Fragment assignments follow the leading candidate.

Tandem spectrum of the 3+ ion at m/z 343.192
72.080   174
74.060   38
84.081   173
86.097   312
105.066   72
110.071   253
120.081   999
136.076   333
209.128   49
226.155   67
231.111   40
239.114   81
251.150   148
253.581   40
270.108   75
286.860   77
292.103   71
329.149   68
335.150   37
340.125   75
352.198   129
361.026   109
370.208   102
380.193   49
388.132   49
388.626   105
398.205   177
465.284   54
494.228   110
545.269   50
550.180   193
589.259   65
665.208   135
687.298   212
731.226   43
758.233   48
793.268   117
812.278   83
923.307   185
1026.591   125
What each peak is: 370.21: y3, 226.16: b2, 398.21: b4, 545.27: b5, 352.20: y3-H2O, 465.28: y4-H2O, 209.13: b2-NH3, 105.07: b2-NH3++, 380.19: b4-H2O, 239.11: internal HT, 251.15: internal IH, 270.11: internal PGD, 74.06: T immonium, 84.08: K-NH3 immonium, 86.10: L/I immonium, 110.07: H immonium, 120.08: F immonium
Putative peptide: KPGDFIHTL, probability 0.99
Explained intensity: 53% | From protein: Thymidylate synthase (TYMS, P04818) | Species: Homo sapiens | Neutral mass: 1026.554 Da | Order not shown by the fragments: K1-P2, G3-D4, H7-L9

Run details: Source organism: Homo sapiens. Sample details: extract: MHC class I immunoprecipitated peptides. Sample preparation did not include digestion with a protease. MS/MS acquired on orbitrap.